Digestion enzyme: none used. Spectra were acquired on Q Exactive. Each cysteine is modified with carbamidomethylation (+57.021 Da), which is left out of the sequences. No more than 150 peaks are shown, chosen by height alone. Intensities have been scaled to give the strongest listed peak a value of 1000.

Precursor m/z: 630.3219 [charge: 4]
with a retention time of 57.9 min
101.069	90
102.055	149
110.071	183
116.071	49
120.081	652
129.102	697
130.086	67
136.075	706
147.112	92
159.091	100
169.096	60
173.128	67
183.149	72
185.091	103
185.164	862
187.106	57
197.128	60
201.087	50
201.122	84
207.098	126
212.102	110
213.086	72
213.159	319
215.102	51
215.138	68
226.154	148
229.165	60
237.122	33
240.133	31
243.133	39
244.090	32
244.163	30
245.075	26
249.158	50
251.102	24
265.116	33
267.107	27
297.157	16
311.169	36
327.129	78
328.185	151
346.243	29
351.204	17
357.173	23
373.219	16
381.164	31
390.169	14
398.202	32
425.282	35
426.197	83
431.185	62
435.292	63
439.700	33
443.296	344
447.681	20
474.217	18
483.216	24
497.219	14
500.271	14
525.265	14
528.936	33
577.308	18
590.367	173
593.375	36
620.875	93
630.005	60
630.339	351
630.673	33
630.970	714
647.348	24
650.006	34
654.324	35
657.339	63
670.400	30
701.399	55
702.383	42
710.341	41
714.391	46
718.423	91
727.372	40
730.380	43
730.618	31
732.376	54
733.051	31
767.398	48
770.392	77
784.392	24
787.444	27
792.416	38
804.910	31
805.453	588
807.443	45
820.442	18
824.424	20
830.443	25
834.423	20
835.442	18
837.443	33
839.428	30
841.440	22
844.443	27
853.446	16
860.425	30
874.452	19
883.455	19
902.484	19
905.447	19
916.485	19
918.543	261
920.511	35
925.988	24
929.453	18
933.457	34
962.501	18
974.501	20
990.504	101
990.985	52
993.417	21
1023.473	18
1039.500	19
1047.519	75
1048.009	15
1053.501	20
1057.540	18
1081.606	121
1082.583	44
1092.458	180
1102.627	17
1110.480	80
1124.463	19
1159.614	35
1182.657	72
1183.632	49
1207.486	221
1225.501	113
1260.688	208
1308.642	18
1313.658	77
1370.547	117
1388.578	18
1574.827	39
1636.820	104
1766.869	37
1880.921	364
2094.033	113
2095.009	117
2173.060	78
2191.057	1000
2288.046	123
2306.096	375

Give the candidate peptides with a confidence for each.
IVDPNVDEHSVMTYLSQFPKAK
Match probability: 99%

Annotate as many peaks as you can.
mz,ion
101.069,Q immonium
102.055,E immonium
110.071,H immonium
120.081,F immonium
129.102,y1-H2O
130.086,y1-NH3
136.075,Y immonium
147.112,y1
169.096,int SV-H2O
185.091,int DP-CO
185.164,a2
187.106,int SV
201.122,y2-NH3
212.102,int PN
213.086,int DP
213.159,b2
215.102,int VD
226.154,int PK
237.122,int TY-CO
245.075,int DE
265.116,int TY
267.107,int EH
311.169,int PNV
327.129,int DPN
328.185,b3
346.243,y3
351.204,y6-NH3++
426.197,int VDPN
443.296,y4
590.367,y5
657.339,y11++
701.399,y6-NH3
710.341,b13-H2O++
718.423,y6
787.444,y7-H2O
805.453,y7
874.452,y15-H2O++
883.455,y15++
918.543,y8
990.504,y17++
1047.519,y18++
1081.606,y9
1182.657,y10
1636.820,y14
1880.921,y16
2094.033,y18
2173.060,b19
2191.057,y19
2306.096,y20